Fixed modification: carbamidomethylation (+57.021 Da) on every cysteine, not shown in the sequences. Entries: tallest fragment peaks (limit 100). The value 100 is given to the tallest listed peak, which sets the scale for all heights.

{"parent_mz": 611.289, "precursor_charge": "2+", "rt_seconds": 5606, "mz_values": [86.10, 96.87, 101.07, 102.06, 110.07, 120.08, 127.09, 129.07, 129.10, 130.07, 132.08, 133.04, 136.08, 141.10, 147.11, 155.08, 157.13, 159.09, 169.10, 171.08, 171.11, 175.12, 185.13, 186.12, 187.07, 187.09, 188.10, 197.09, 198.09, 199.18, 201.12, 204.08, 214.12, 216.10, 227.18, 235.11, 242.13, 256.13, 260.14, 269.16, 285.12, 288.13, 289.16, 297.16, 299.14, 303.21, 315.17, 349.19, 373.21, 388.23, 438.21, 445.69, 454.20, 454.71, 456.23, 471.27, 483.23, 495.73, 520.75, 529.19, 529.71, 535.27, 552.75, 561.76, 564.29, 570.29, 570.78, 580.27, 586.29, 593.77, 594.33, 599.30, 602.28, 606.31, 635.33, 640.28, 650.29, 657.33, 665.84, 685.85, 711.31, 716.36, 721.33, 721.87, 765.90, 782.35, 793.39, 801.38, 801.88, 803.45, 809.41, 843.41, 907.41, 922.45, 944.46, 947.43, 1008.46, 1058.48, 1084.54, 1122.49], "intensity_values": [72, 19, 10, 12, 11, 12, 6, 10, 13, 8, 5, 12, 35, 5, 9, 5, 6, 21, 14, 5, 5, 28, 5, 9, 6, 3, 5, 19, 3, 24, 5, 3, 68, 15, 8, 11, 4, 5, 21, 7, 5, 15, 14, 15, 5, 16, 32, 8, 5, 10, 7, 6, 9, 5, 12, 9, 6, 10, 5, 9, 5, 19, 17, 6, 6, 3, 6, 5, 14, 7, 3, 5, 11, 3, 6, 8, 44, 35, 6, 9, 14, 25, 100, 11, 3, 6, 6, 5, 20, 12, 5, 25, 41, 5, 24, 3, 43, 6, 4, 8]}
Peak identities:
175.12,y1
289.16,y2
388.23,y3
535.27,y4
650.29,y5
721.33,y6
907.41,y7
454.20,y7(2+)
1008.46,y8
1122.49,y9
214.12,b2
315.17,b3
471.27,y4-CH4SO
586.29,y5-CH4SO
657.33,y6-CH4SO
843.41,y7-CH4SO
445.69,y7-NH3(2+)
944.46,y8-CH4SO
495.73,y8-H2O(2+)
552.75,y9-H2O(2+)
197.09,b2-NH3
297.16,b3-H2O
483.23,b4-H2O
186.12,a2
159.09,W immonium
ID: VNTWADM(+15.99)VNR [high]
PTMs: oxidation on M7; Elemental formula: C51H80N16O17S; Calculated mass: 1220.5608 Da; Intensity explained: 47%; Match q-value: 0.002; Order taken from the database: none

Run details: Recorded for this sample: organism: Synechococcus; treatment: cyanophage infection. The protease here was trypsin. Acquired on Q Exactive with HCD.